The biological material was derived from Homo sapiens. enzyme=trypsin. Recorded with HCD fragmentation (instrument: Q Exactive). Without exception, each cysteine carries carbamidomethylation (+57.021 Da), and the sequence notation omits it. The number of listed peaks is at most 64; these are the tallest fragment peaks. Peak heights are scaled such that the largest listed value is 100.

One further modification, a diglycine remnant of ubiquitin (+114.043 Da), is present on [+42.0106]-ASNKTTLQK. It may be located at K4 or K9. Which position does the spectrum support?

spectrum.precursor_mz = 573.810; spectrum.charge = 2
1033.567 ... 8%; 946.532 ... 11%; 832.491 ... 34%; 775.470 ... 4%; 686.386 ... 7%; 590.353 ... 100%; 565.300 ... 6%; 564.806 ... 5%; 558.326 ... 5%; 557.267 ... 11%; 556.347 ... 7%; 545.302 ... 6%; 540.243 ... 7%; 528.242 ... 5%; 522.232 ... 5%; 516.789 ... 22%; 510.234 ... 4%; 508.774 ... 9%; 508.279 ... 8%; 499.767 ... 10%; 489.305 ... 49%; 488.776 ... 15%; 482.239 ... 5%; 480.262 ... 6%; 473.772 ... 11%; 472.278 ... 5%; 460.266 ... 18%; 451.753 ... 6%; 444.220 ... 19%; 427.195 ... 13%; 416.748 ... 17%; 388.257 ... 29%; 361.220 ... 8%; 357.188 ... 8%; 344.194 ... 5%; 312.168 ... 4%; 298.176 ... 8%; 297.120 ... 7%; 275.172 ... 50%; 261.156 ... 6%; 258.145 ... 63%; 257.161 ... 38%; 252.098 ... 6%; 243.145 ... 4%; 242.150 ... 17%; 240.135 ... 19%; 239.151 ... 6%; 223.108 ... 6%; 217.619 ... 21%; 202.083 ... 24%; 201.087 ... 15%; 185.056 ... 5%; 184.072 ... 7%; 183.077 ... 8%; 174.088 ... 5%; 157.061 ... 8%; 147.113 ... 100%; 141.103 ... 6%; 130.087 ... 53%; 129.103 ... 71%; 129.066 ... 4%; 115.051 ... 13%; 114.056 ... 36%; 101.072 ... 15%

Localization to K4 is in line with y1 at 147.113, y2 at 275.172 and y5 at 590.353; localization to K9 is not. The site turns out to be K4: [+42.0106]-ASNK[+114.0429]TTLQK.

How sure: 99%
Peak annotations:
mz,ion
101.072,imm(Q)
114.056,b1
129.103,y1-H2O
130.087,y1-NH3
147.113,y1
174.088,int SN-CO
183.077,b2-H2O
184.072,int SN-H2O
201.087,b2
202.083,int SN
242.150,int LQ
257.161,y2-H2O
258.145,y2-NH3
275.172,y2
297.120,b3-H2O
344.194,int K[+114.0429]T
357.188,int NK[+114.0429]
388.257,y3
416.748,y6^2
444.220,int SNK[+114.0429]
472.278,y4-NH3
473.772,y7^2
489.305,y4
508.279,y8-H2O^2
508.774,y8-NH3^2
540.243,b4-NH3
557.267,b4
558.326,int K[+114.0429]TTL
564.806,p-H2O^2
565.300,p-NH3^2
590.353,y5
832.491,y6
946.532,y7
1033.567,y8